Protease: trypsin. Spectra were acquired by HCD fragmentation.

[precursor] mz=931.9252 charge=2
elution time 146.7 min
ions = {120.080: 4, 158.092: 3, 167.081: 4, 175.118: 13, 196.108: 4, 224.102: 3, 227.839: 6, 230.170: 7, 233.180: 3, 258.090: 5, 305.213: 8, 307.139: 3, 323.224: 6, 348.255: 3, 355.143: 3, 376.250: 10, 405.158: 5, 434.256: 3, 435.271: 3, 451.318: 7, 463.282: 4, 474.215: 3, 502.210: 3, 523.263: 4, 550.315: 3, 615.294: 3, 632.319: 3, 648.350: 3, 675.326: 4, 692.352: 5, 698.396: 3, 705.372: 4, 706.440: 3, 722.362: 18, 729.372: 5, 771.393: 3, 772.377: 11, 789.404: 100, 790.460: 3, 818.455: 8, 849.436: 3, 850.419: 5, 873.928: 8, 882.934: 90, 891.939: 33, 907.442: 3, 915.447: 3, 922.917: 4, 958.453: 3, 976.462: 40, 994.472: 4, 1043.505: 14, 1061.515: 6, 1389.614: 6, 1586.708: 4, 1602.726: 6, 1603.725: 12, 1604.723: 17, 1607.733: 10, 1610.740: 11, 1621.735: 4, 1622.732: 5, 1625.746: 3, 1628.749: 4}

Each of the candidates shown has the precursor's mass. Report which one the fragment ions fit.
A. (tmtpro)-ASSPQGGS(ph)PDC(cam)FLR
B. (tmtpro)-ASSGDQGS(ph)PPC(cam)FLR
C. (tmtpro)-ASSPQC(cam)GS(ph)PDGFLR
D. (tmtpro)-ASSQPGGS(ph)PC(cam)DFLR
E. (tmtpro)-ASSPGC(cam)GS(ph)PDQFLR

Select B ((tmtpro)-ASSGDQGS(ph)PPC(cam)FLR). Matched b and y ions stand at 5 for A, 10 for B, 5 for C, 5 for D and 5 for E.

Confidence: 99%
Peak annotations: 175.12 [y1 +R], 435.27 [y3 +FL], 692.35 [y5 +PC(cam)], 789.40 [y6 +P], 376.25 [b1 +(tmtpro)-A], 463.28 [b2 +S], 550.32 [b3 +S], 722.36 [b5 +GD], 850.42 [b6 +Q], 907.44 [b7 +G], 158.09 [y1-NH3], 675.33 [y5-NH3], 772.38 [y6-NH3], 915.45 [y8-H3PO4], 1043.51 [y9-H3PO4], 1389.61 [y13-H3PO4], 976.46 [b8-H3PO4], 348.26 [a1], 882.93 [precursor-H3PO4^2+], 922.92 [precursor-H2O^2+], 258.09 [int. PC(cam)], 355.14 [int. PPC(cam)], 405.16 [int. PC(cam)F], 502.21 [int. PPC(cam)F], 615.29 [int. PPC(cam)FL], 120.08 [immonium F], 305.21 [tag ion]